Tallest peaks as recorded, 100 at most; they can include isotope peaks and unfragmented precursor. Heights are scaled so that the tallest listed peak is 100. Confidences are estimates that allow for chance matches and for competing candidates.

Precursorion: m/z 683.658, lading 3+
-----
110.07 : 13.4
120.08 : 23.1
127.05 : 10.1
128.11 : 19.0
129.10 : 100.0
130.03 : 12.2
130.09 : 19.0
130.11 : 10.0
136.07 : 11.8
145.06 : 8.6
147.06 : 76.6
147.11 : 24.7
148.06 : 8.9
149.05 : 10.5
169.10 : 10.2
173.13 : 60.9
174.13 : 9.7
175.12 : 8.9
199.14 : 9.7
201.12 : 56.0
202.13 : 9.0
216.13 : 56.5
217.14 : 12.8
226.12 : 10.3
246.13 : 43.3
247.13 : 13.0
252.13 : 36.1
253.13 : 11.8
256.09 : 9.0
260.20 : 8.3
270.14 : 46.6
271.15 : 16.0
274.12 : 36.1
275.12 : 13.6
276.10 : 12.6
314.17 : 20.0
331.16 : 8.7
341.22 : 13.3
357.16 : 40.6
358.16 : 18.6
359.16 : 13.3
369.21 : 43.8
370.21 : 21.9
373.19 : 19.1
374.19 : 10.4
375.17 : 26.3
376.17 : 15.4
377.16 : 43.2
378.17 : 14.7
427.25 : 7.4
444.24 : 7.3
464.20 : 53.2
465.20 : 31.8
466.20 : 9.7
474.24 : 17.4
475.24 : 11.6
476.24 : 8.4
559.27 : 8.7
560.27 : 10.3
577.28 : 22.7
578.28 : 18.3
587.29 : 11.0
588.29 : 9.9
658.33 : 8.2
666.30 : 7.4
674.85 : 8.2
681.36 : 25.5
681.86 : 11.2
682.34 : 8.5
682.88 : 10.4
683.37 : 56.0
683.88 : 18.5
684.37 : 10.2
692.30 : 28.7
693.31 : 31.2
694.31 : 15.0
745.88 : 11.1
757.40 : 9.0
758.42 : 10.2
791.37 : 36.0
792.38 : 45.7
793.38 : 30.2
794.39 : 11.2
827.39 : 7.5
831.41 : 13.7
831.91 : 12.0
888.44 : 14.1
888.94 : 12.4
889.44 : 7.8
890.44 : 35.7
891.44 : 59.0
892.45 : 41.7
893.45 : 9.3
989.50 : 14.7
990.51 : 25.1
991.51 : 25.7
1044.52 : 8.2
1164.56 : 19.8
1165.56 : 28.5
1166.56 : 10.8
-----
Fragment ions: 127.05 b(2)-18; 129.10 y(1)-18; 130.09 y(1)-17; 130.11 y(1)-18 M+1; 145.06 b(2); 147.11 y(1); 256.09 b(3)-18; 260.20 y(2); 681.36 y(12)^2; 681.86 y(12)^2 M+1; 745.88 y(13)^2; 831.41 y(15)^2; 831.91 y(15)^2 M+1; 888.44 y(16)^2; 888.94 y(16)^2 M+1; 889.44 y(16)^2 M+2; 991.51 y(8)
Sequence: GSENGNEGSLLEREESTLK
Reliability: 90%
Mods: none | Molecular formula: C82H137N25O36 | Calculated monoisotopic mass: 2047.9658 Da | Share of listed intensity explained: 15% | Bonds covered: 8 of 18 | Protein: Protein PRRC2B (PRRC2B, Q5JSZ5) | Protein positions: 1152-1170 | Neutral mass: 2047.952 Da | Order taken from the database: G1-S2, G5-N6, G8-L11, E12-T17

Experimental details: The sample was prepared from Homo sapiens. Sample conditions: strain: A549; material: cell lysate immunoprecipitate; extract: anti-FLAG immunoprecipitation. The enzyme used for digestion was trypsin. These are HCD spectra acquired on Orbitrap Exploris 480.